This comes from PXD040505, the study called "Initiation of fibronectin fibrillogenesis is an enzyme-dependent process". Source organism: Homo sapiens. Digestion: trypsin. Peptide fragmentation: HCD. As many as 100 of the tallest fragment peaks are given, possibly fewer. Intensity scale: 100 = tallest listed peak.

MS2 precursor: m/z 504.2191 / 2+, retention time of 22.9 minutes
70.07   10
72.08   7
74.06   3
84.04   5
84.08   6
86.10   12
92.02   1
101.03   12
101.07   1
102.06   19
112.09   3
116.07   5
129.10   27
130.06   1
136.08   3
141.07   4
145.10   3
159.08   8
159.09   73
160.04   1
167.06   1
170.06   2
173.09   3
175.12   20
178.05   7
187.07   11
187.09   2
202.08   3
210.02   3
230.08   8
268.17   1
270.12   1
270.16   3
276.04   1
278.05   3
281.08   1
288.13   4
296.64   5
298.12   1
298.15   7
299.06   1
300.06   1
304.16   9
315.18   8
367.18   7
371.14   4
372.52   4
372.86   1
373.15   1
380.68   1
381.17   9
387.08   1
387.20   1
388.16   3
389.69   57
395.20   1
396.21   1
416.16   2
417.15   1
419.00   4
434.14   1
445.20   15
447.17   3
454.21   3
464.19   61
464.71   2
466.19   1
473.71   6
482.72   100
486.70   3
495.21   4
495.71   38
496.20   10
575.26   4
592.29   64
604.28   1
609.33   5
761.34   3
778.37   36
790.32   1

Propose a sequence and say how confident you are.
[Carbamyl]-GEWKC[Carbamidomethyl]ER
Chance of being right: 85%
Also possible: another sequence or form, probability 15%

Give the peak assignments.
imm E-18 at 84.04; imm K-17 at 84.08; b1 at 101.03; imm E at 102.06; imm R-17 at 112.09; imm W at 159.09; y1 at 175.12; a2 at 202.08; b2 at 230.08; y4-17^2 at 288.13; y4^2 at 296.64; y2 at 304.16; WK internal at 315.18; y5-18^2 at 380.68; y5-17^2 at 381.17; a3 at 388.16; y5^2 at 389.69; b3 at 416.16; y6-18^2 at 445.20; y3-17 at 447.17; y6^2 at 454.21; y3 at 464.19; precursor-18^2 at 495.21; precursor-17^2 at 495.71; y4-17 at 575.26; y4 at 592.29; y5-17 at 761.34; y5 at 778.37

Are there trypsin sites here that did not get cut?
Yes, 1: after K4.

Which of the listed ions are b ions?
b1, b2 and b3.

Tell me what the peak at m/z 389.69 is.
What appears at m/z 389.69 is y5^2, namely the last 5 residues (WKCER), charge 2+.